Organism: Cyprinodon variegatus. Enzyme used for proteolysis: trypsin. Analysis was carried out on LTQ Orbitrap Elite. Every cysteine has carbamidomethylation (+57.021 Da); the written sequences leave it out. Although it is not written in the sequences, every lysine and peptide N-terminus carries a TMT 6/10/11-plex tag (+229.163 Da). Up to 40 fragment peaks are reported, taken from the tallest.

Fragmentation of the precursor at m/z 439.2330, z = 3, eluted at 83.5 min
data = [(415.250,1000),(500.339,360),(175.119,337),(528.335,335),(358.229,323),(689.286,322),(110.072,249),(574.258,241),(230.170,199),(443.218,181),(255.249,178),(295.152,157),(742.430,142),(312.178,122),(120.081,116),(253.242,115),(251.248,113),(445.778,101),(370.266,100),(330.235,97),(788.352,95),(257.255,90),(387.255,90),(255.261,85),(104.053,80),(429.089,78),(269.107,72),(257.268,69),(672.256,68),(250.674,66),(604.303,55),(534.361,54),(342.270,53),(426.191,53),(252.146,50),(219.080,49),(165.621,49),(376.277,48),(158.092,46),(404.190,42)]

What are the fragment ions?
y(1) +R = 175.119 | y(2) +H = 312.178 | y(3) +M = 443.218 | y(4) +M = 574.258 | y(5) +D = 689.286 | y(6) +V = 788.352 | b(1) +Q = 358.229 | b(2) +G = 415.250 | b(3) +I = 528.335 | b(5) +VD = 742.430 | y(1)-NH3 = 158.092 | y(2)-NH3 = 295.152 | y(3)-NH3 = 426.191 | y(5)-NH3 = 672.256 | a(1) = 330.235 | a(2) = 387.255 | a(3) = 500.339 | internal MH = 269.107 | immonium M = 104.053 | immonium H = 110.072 | intact tag = 230.170

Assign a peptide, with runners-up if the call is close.
QGIVDMMHR [confident]

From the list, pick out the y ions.
y1, y2, y3, y4, y5 and y6.

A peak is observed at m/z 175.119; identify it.
The signal at m/z 175.119 is annotated y(1): the last residue (R), charge 1+.